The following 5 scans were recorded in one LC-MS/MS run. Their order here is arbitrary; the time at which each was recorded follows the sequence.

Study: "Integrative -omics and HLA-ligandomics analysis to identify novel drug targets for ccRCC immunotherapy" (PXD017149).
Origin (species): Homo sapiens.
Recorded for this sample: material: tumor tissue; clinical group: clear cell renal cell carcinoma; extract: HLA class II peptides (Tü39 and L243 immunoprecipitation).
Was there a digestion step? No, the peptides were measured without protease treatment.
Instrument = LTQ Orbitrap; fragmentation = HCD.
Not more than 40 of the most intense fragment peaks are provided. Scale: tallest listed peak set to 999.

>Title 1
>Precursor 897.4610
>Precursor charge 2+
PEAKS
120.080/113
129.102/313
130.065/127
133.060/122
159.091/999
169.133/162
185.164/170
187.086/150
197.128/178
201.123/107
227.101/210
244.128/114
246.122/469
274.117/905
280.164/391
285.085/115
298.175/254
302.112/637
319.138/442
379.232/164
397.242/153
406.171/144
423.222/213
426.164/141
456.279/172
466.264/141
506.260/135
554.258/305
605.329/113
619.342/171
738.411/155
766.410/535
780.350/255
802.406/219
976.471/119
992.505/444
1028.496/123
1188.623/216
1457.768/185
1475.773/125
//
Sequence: LVKDYFPEPVTVSWN 99%
Matched peaks: imm. F 120.080, y1 133.060, imm. W 159.091, internal PV-CO 169.133, a2 185.164, internal PV 197.128, internal VT 201.123, internal PE 227.101, internal KD 244.128, internal SW-CO 246.122, internal SW 274.117, internal PVT-H2O 280.164, internal PVT 298.175, y2-NH3 302.112, y2 319.138, internal PVTV 397.242, y3 406.171, internal PEPV 423.222, internal DYF 426.164, b4 456.279, internal VKDY 506.260, internal KDYF 554.258, b5 619.342, a6 738.411, b6 766.410, y7 802.406, b8 992.505, y9 1028.496, b10 1188.623, b13-H2O 1457.768, b13 1475.773
Recorded at 80.5 min

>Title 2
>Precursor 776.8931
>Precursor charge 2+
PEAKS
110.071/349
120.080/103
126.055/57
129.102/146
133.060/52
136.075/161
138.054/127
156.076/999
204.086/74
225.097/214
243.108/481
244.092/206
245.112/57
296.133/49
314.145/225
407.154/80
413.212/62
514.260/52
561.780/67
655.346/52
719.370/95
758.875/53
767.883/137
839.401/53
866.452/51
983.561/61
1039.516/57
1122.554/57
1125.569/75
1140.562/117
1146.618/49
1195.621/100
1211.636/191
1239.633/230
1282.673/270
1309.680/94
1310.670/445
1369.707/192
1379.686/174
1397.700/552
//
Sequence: DQYYLRVTTVASH 99%
Matched peaks: imm. H 110.071, imm. Y 136.075, y1 156.076, y2-H2O 225.097, y2 243.108, b2 244.092, y3-H2O 296.133, y3 314.145, b3 407.154, y4 413.212, y5 514.260, b9-H2O++ 561.780, y11++ 655.346, y12++ 719.370, parent-H2O++ 767.883, b6 839.401, y9 983.561, b8 1039.516, b9-H2O 1122.554, b9 1140.562, y10 1146.618, a10 1211.636, b10 1239.633, a11 1282.673, y11 1309.680, b11 1310.670, a12 1369.707, b12-H2O 1379.686, b12 1397.700
Recorded at 54.9 min

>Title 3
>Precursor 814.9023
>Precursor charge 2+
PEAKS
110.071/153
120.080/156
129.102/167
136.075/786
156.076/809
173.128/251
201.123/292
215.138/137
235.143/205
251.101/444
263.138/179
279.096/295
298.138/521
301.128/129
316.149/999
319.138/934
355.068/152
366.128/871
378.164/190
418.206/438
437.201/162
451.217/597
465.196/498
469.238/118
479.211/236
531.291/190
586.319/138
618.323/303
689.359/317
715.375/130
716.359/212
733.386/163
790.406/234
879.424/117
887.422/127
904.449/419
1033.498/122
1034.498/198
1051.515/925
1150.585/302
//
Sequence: ISDYVFNTASLVYH 99%
Matched peaks: imm. H 110.071, imm. F 120.080, imm. Y 136.075, y1 156.076, a2 173.128, b2 201.123, internal YV-CO 235.143, internal DY-CO 251.101, internal YV 263.138, internal DY 279.096, b3-H2O 298.138, y2-H2O 301.128, b3 316.149, y2 319.138, internal SDY 366.128, internal DYV 378.164, y3 418.206, a4 451.217, internal SDYV 465.196, b4 479.211, y4 531.291, y5 618.323, y6 689.359, y7 790.406, y8-NH3 887.422, y8 904.449, y9-H2O 1033.498, y9-NH3 1034.498, y9 1051.515, y10 1150.585
Recorded at 77.4 min

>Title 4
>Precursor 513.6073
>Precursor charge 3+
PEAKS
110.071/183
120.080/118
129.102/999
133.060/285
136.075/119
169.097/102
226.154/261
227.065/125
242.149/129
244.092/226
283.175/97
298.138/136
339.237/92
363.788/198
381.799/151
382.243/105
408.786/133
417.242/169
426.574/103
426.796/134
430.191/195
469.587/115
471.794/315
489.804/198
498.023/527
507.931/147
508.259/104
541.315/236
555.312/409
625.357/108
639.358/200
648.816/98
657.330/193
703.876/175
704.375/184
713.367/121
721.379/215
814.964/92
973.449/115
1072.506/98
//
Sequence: PKIQVYSRHPAEN 99%
Matched peaks: imm. H 110.071, y1 133.060, imm. Y 136.075, b2 226.154, y2-H2O 244.092, internal PAE 298.138, b3 339.237, y4 430.191, parent-NH3+++ 507.931, b9++ 555.312, b11++ 639.358, y11-NH3++ 648.816, y11++ 657.330, b12++ 703.876, b12++ 13C 704.375, y12++ 721.379, y8 973.449, y9 1072.506
Recorded at 33.6 min

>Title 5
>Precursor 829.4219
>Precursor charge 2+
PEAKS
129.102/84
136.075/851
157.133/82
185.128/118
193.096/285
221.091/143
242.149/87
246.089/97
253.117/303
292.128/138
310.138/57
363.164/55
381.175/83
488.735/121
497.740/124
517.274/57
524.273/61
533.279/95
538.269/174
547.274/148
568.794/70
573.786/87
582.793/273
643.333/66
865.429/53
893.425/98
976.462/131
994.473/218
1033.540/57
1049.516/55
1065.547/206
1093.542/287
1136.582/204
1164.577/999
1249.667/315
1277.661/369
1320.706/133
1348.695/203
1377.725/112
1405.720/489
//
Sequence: MNLQRSYTVAIAGYA 99%
Matched peaks: imm. Y 136.075, internal AI-CO 157.133, internal AI 185.128, internal GY-CO 193.096, internal GY 221.091, internal LQ 242.149, b2 246.089, y2 253.117, y3-H2O 292.128, y3 310.138, y4-H2O 363.164, y4 381.175, b8-H2O++ 488.735, b8++ 497.740, b9-H2O++ 538.269, b9++ 547.274, b10-H2O++ 573.786, b10++ 582.793, b5 643.333, a7 865.429, b7 893.425, b8-H2O 976.462, b8 994.473, a9 1065.547, b9 1093.542, a10 1136.582, b10 1164.577, a11 1249.667, b11 1277.661, a12 1320.706, b12 1348.695, a13 1377.725, b13 1405.720
Recorded at 67.7 min